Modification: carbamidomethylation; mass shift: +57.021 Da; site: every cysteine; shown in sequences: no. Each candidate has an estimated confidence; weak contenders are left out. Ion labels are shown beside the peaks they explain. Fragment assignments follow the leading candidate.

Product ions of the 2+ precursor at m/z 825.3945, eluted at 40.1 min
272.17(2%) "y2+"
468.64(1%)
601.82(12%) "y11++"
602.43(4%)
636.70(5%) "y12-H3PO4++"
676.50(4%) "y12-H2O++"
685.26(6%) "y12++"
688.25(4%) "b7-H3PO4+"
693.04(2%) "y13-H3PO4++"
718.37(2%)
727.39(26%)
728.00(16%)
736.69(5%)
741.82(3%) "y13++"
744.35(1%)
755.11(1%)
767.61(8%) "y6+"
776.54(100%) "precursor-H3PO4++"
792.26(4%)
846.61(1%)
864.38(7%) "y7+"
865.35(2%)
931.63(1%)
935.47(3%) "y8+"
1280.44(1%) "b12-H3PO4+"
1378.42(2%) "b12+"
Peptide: S[Phospho]LS[Phospho]PVAAPPLREPR - 99%
Modified residues: phosphorylation on S1 and phosphorylation on S3
Chemical formula: C66H114N20O25P2
Bonds covered: 7 of 13
From protein: Putative RNA-binding protein 15B (Rbm15b, Q6PHZ5)
Residues: 261-274

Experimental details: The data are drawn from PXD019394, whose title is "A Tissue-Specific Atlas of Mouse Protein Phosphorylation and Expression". The specimen is from Mus musculus. Part of a tissue atlas of mouse protein expression and phosphorylation across nine tissues. These runs hold brain protein expression profiled by GeLC-MS, with 12 gel slices, and testis phosphoproteome profiled by SCX fractionation and IMAC enrichment, with 12 fractions each injected twice. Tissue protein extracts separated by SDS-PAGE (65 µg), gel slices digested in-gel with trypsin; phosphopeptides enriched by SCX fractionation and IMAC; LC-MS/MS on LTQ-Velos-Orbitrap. Experimental condition: run type: fraction series; material: testis; extract: phosphopeptides, SCX-IMAC enrichment; fraction: 5. Enzyme used for proteolysis: trypsin. Fragmentation method: CID. Fragment m/z values are accurate only to about 0.5.